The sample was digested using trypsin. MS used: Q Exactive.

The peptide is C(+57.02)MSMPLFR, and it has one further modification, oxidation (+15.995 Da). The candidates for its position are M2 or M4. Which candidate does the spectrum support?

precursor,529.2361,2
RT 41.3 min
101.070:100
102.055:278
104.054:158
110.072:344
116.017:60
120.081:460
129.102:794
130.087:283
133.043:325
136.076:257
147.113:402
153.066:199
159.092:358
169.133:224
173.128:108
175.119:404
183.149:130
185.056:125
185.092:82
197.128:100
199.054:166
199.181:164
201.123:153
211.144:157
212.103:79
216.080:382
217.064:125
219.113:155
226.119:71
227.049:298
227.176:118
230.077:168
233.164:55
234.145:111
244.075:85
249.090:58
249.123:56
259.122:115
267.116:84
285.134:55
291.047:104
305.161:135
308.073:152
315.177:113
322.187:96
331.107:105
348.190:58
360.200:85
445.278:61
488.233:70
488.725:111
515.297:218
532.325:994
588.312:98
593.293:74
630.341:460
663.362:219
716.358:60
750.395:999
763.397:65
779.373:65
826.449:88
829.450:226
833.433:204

C(+57.02)M(+15.99)SMPLFR, with M2 as the site. Checked against b2 at 308.073, y5 at 663.362 and y6 at 750.395: M2 fits, no fit for M4.

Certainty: 99%
Ions assigned:
ion	m/z
y6	750.40
y4	532.33
imm. F	120.08
y1	175.12
a1	133.04
y5	663.36
y4-NH3	515.30
y7-CH4SO	833.43
imm. M	104.05
b2	308.07
y2-NH3	305.16
b3-CH4SO	331.11
y2	322.19
b2-CH4SO	244.08